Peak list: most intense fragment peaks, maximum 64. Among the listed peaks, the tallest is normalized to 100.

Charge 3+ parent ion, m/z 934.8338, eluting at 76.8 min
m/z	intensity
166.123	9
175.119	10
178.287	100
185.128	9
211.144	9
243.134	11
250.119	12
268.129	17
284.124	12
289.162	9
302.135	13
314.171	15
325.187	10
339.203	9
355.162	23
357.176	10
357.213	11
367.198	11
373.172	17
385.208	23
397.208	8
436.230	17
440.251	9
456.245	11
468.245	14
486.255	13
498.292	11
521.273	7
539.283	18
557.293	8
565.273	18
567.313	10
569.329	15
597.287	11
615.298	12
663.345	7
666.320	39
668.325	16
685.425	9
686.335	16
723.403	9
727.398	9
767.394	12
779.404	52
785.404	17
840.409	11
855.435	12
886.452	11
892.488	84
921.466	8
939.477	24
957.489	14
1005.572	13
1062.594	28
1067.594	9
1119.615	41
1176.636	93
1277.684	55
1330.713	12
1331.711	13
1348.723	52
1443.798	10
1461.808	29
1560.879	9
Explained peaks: 175.119 (y1) | 289.162 (y2) | 436.230 (y3) | 565.273 (y4) | 666.320 (y5) | 779.404 (y6) | 892.488 (y7) | 1005.572 (y8) | 1062.594 (y9) | 1119.615 (y10) | 1176.636 (y11) | 1277.684 (y12) | 1348.723 (y13) | 1461.808 (y14) | 1560.879 (y15) | 302.135 (b3) | 373.172 (b4) | 486.255 (b5) | 615.298 (b6) | 686.335 (b7) | 785.404 (b8) | 886.452 (b9) | 957.489 (b10) | 1330.713 (y13-H2O) | 1443.798 (y14-H2O) | 284.124 (b3-H2O) | 355.162 (b4-H2O) | 468.245 (b5-H2O) | 597.287 (b6-H2O) | 668.325 (b7-H2O) | 767.394 (b8-H2O) | 939.477 (b10-H2O) | 185.128 (internal AL) | 243.134 (internal LE) | 314.171 (internal ALE) | 357.176 (internal TAPS) | 357.213 (internal TAAL) | 385.208 (internal AALE) | 498.292 (internal PSTVI) | 569.329 (internal PSTVIA) | 1331.711 (y13-H2O iso1)
First choice: ETAALEAVTAPSTVIATGGGIILTEFNR - 99%
Explained intensity: 74%; Bonds covered: 23 of 27; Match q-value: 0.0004; Protein match: Shikimate kinase 2 (aroL, P0A6E3); Organism: Escherichia coli; Neutral mass: 2801.480 Da; Residues whose order the peaks leave open: E1-A3, P11-T13

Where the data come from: In terms of species, the sample is from Escherichia coli. Sample details: run type: fraction series; strain: K12; material: affinity pull-down eluate from cell lysate; genotype: SPA-tagged nusG; treatment: anti-FLAG pull-down, bait NusG; extract: sulfo-SDA crosslinked tryptic peptides, peptide size exclusion fraction; fraction: SEC fraction 06. Enzyme: trypsin. The spectra were recorded on Orbitrap Fusion Lumos.